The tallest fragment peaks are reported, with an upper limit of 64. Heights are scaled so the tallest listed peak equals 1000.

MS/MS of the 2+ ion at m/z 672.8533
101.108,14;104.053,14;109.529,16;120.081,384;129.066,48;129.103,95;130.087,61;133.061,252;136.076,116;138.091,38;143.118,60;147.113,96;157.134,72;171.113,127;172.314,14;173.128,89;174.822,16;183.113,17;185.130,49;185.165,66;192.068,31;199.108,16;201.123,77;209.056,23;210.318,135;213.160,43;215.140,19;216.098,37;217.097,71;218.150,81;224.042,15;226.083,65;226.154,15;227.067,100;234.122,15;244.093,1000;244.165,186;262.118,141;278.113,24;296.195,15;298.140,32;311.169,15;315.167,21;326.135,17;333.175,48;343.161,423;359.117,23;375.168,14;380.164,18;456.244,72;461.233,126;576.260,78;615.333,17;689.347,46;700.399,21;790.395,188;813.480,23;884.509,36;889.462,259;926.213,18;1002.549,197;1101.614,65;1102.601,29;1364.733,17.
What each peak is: 147.113 y1, 218.150 y2, 333.175 y3, 461.233 y5, 576.260 y6, 689.347 y7, 790.395 y8, 889.462 y9, 1002.549 y10, 1101.614 y11, 615.333 y12 2+, 244.093 b2, 343.161 b3, 456.244 b4, 129.103 y1-H2O, 130.087 y1-NH3, 201.123 y2-NH3, 226.083 b2-H2O, 227.067 b2-NH3, 326.135 b3-NH3, 216.098 a2, 315.167 a3, 129.066 int. GA, 185.165 int. VI-CO, 213.160 int. VI, 215.140 int. TI, 359.117 int. DGAD, 101.108 K immonium
Sequence: DQVIVTIDGADAK
Est. probability: 0.99
Modified residues: none | Theoretical neutral mass: 1343.6933 Da | Bonds covered: 11 of 12 | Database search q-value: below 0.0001 | From protein: Ribonuclease R (rnr, O32231) | Location: 253-265 | Organism: Bacillus subtilis | Precursor neutral mass: 1343.692 Da

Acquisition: Sample source (organism): Bacillus subtilis subsp. subtilis str. 168. Recorded for this sample: strain: 168. The peptides result from digestion with trypsin. The instrument used was Q Exactive.